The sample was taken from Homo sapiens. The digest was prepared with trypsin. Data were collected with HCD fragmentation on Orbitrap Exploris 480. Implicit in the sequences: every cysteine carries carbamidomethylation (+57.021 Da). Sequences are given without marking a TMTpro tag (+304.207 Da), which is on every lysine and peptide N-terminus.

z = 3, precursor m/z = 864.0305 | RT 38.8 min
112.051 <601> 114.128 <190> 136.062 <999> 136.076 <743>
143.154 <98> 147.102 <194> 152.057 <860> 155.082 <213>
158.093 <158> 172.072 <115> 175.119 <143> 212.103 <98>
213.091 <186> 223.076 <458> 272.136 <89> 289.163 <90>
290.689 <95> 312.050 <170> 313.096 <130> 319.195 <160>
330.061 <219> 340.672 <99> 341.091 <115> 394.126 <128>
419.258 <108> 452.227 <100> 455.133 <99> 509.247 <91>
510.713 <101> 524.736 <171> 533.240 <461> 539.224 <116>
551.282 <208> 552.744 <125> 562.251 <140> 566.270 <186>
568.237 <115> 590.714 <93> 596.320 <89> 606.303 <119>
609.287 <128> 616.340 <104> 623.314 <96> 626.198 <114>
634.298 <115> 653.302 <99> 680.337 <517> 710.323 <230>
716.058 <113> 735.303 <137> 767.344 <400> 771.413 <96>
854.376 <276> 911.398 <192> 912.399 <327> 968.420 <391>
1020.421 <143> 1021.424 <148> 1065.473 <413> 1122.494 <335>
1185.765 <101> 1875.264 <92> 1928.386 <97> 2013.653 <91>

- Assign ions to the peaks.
  - 175.119: y1 +R
- 289.163: y3 +GG
- 452.227: y4 +Y
- 509.247: y5 +G
- 566.270: y6 +G
- 653.302: y7 +S
- 710.323: y8 +G
- 767.344: y9 +G
- 854.376: y10 +S
- 911.398: y11 +G
- 968.420: y12 +G
- 1065.473: y13 +P
- 533.240: y13^2+
- 1122.494: y14 +G
- 419.258: b1 +N
- 623.314: b3 +M[+15.9949]G
- 680.337: b4 +G
- 1020.421: b6 +PY[+79.9663]
- 158.093: y1-NH3
- 272.136: y3-NH3
- 552.744: y14-H2O^2+
- 616.340: b4-CH4SO
- 155.082: internal-GP
- 172.072: internal-GN
- 212.103: internal-GGP
- 313.096: internal-PY[+79.9663]-CO
- 341.091: internal-PY[+79.9663]
- 455.133: internal-GGPY[+79.9663]
- 626.198: internal-PY[+79.9663]GGGN
- 136.076: imm(Y)
- 1021.424: b6 M+1

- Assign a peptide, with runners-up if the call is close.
  NM[+15.9949]GGPY[+79.9663]GGGNYGPGGSGGSGGYGGR (prob. 99%)

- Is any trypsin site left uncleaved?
  Zero.